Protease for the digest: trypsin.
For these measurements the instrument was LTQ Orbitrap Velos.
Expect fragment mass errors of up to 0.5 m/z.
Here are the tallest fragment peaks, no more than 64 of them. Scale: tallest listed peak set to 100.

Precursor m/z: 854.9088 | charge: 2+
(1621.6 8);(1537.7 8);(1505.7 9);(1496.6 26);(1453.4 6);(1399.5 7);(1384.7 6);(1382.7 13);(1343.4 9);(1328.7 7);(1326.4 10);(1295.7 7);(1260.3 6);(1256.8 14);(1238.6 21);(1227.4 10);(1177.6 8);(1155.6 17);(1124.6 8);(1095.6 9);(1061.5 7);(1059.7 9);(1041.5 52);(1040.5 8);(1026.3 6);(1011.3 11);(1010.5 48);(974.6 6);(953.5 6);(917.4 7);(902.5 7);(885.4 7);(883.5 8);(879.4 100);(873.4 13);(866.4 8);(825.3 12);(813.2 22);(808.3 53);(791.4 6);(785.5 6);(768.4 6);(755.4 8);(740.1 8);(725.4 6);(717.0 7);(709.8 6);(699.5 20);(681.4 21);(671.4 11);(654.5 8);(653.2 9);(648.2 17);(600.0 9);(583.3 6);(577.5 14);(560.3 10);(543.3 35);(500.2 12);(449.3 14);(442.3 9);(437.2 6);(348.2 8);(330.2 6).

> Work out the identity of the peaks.
m/z 330.2: y4-H2O
m/z 348.2: y4
m/z 449.3: y5
m/z 560.3: y6-NH3
m/z 577.5: y6
m/z 648.2: y7
m/z 671.4: a7
m/z 681.4: b7-H2O
m/z 699.5: b7
m/z 740.1: y15-H2O++
m/z 791.4: y8-NH3
m/z 808.3: y8
m/z 879.4: y9
m/z 883.5: b9-H2O
m/z 1010.5: y10
m/z 1061.5: b10
m/z 1238.6: y12
m/z 1343.4: b13-H2O
m/z 1382.7: y14
m/z 1496.6: y15
m/z 1505.7: b15

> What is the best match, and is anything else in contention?
VLNGSDLMAC(+57.02)AQTGSGK
ID confidence: firm, 99%

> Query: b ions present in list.
b7, b10 and b15.

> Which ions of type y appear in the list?
y4, y5, y6, y7, y8, y9, y10, y12, y14 and y15.

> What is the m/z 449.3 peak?
What appears at m/z 449.3 is y5, namely the last 5 residues (TGSGK), charge 1+.

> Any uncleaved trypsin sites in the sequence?
It has none.